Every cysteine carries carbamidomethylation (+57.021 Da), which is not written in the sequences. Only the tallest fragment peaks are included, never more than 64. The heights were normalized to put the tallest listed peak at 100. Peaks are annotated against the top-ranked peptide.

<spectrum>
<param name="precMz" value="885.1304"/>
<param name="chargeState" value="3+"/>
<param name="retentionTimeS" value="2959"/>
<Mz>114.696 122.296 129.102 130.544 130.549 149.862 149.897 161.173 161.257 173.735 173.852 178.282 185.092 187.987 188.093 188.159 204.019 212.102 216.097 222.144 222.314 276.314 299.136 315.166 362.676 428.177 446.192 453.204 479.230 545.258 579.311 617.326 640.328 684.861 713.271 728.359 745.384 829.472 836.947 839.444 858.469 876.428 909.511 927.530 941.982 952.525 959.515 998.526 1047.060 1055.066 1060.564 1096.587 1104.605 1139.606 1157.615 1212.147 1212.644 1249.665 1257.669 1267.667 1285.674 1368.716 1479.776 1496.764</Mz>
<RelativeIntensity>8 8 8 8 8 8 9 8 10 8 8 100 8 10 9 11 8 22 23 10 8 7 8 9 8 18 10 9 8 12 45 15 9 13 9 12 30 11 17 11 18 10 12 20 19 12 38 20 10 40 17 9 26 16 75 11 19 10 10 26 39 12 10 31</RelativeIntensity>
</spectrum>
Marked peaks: 1157.615 is y10, 579.311 is y10^2, 1055.066 is y19^2, 1285.674 is b12, 959.515 is y8, 1496.764 is b14, 745.384 is y6, 1104.605 is y20^2, 1267.667 is b12-H2O, 216.097 is internal-SQ, 212.102 is internal-PN, 998.526 is y18^2, 927.530 is b8, 941.982 is y17^2, 1212.644 is y22^2+i, 858.469 is y7, 428.177 is b4-H2O, 1060.564 is y9, 1139.606 is y10-H2O, 617.326 is y5, 684.861 is y12^2, 909.511 is b8-H2O, 728.359 is y6-NH3, 545.258 is b5, 1368.716 is y12, 1212.147 is y22^2, 446.192 is b4, 315.166 is internal-SQV, 640.328 is b6-H2O, 185.092 is internal-PS, 299.136 is internal-SPN, 129.102 is y1-H2O
Assignment: ETSQVILRPSSSPNPTTIQNENLK (prob. 0.99)
Molecular formula: C112H189N33O41; Explained intensity: 64%; Bond coverage: 13 of 23; From protein: Kinase D-interacting substrate of 220 kDa (KIDINS220, Q9ULH0)

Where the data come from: This one is from Homo sapiens. The study asks how the lysosomal protein TMEM55B coordinates cellular responses to oxidative stress. GFP-tagged TMEM55B (wild type or the PPXY-motif mutant P66A) was immunoprecipitated from U2OS cells treated with or without sodium arsenite, and the interactors and ubiquitination sites of TMEM55B were identified by mass spectrometry. Sample details: strain: U2OS; material: cells; genotype: overexpression of TMEM55B-GFP; extract: GFP immunoprecipitation, gel bands. Digestion: trypsin. Instrument used: Orbitrap Fusion Lumos. Fragmentation used: HCD.